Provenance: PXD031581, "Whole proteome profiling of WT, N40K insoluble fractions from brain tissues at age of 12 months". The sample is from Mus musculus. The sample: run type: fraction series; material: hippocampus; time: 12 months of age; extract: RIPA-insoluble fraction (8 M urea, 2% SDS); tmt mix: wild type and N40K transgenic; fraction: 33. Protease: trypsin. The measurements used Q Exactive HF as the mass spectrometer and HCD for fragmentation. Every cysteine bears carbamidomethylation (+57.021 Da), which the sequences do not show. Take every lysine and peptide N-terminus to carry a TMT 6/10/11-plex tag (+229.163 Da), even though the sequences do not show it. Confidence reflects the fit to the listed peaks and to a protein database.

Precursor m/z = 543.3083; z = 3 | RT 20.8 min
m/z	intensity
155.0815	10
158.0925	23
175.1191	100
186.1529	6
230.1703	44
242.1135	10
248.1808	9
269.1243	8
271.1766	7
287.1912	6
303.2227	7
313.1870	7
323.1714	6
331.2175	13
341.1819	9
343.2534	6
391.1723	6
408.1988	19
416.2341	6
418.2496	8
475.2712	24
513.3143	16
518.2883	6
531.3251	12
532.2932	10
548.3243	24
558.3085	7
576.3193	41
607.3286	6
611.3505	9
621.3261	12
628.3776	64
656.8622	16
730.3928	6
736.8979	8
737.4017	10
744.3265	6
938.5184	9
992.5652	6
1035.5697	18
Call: TSGTPGNRPGSVIR (99%)
Elemental formula: C65[13C]4H119N22[15N]O22
Theoretical neutral mass: 1626.9005 Da
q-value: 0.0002
Peak labels: {"y1": 175.1191, "y5": 531.3251, "y6": 628.3776, "b1": 331.2175, "b2": 418.2496, "b3": 475.2712, "b4": 576.3193, "b6": 730.3928, "b11 2+": 621.3261, "y1-NH3": 158.0925, "y2-NH3": 271.1766, "y5-H2O": 513.3143, "y6-NH3": 611.3505, "y9-NH3": 938.5184, "y10-NH3": 1035.5697, "y10-NH3 2+": 518.2883, "b4-H2O": 558.3085, "a1": 303.2227, "a4": 548.3243, "PG internal": 155.0815, "PGS internal": 242.1135, "PGN internal": 269.1243, "PGSV internal": 341.1819, "cleaved tag": 230.1703}